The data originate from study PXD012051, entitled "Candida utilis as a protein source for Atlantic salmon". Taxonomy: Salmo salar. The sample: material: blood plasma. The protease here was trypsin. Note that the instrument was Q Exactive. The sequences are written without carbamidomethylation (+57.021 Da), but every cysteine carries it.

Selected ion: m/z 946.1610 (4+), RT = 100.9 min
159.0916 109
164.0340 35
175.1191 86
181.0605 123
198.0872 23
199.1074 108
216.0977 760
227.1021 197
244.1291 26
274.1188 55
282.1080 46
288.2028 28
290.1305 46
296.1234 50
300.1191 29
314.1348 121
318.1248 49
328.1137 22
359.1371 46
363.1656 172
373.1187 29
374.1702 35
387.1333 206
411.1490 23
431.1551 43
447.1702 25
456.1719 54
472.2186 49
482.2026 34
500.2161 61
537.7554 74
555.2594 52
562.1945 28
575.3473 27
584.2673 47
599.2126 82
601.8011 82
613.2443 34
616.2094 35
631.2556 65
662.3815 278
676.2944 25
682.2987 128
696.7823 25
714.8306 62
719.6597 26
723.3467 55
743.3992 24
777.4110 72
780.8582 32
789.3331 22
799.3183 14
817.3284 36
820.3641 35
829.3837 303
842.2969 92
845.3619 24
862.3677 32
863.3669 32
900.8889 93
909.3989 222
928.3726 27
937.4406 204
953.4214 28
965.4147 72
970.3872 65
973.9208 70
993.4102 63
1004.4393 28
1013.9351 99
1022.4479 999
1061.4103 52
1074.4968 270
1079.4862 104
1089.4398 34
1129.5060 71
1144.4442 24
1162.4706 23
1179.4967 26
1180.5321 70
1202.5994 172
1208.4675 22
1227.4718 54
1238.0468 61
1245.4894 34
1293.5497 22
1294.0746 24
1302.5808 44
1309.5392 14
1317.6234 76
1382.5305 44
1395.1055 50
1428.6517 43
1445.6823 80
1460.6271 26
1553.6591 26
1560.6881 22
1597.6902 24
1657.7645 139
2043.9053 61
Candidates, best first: {"SQFPESWMWEDTTLPECPDQDKHCDSTSVIR": 0.99}
Formula: C161H237N43O57S3 | Calculated mass: 3780.6131 Da | Error: +0.5 ppm | Intensity explained: 80% | Bond coverage: 23 of 30 | Neutral mass: 3780.615 Da
Fragment matches: 175.1191 y1; 288.2028 y2; 575.3473 y5; 662.3815 y6; 777.4110 y7; 937.4406 y8; 1074.4968 y9; 537.7554 y9^2; 1202.5994 y10; 601.8011 y10^2; 1317.6234 y11; 1445.6823 y12; 723.3467 y12^2; 1560.6881 y13; 780.8582 y13^2; 1657.7645 y14; 829.3837 y14^2; 909.3989 y15^2; 973.9208 y16^2; 2043.9053 y17; 1022.4479 y17^2; 719.6597 y18^3; 1129.5060 y19^2; 1395.1055 y23^2; 1460.6271 y24^2; 1553.6591 y25^2; 216.0977 b2; 363.1656 b3; 676.2944 b6; 862.3677 b7; 993.4102 b8; 1179.4967 b9; 1428.6517 y12-17; 714.8306 y12-17^2; 900.8889 y15-17^2; 965.4147 y16-17^2; 1013.9351 y17-17^2; 1293.5497 y22-17^2; 198.0872 b2-18; 1162.4706 b9-17; 199.1074 PE-28 internal; 227.1021 PE internal; 244.1291 DK internal; 274.1188 SW internal; 290.1305 WM-28 internal; 296.1234 PES-18 internal; 314.1348 PES internal; 318.1248 WM internal; 373.1187 CPD internal; 374.1702 FPE internal; 387.1333 PEC internal; 431.1551 WED internal; 447.1702 MWE internal; 456.1719 PDQD internal; 500.2161 PESW internal; 562.1945 MWED internal; 584.2673 PDQDK internal; 599.2126 PECPD internal; 631.2556 PESWM internal; 817.3284 PESWMW internal; 159.0916 Imm-W; 863.3669 b7 13C